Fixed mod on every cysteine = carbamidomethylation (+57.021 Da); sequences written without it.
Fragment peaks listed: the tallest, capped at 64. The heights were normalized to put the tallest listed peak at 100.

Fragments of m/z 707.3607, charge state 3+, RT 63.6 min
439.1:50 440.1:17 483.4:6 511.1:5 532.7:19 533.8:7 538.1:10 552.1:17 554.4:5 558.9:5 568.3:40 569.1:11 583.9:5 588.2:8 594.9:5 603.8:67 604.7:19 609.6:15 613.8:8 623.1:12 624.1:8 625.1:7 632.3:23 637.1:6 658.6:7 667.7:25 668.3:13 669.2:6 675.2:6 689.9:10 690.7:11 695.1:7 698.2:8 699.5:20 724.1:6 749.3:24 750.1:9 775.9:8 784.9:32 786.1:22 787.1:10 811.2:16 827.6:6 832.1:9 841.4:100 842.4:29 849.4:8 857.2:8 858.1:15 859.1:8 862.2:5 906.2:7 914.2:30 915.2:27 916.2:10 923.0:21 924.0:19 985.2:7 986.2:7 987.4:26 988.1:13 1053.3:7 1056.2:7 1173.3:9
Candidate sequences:
  HIEEASGLGAVAAGAYALYEK - high, 99%
PTMs: none | Formula: C95H146N24O31 | Calculated mass: 2119.0586 Da | Mass error: +0.8 ppm | Bond coverage: 12 of 20 | Measured neutral mass: 2119.060 Da | Stretches of unproven order: H1-G7, L8-G9, A10-V11
Fragment assignments: 439.1 y3, 440.1 y3 isotope, 532.7 b11++, 552.1 y4, 568.3 b12++, 603.8 b13++, 613.8 y12++, 623.1 y5, 632.3 b14++, 667.7 b15++, 689.9 y14-H2O++, 724.1 b7, 749.3 b16++, 775.9 b17-H2O++, 784.9 b17++, 786.1 y6, 787.1 y6 isotope, 841.4 b18++, 857.2 y7, 914.2 y8 or b19-H2O++, 923.0 b19++, 985.2 y9, 987.4 b20++, 1056.2 y10

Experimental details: The proteins had been digested by trypsin. Method used for fragmentation: CID. Fragment masses are of low resolution, good to about 0.5 m/z.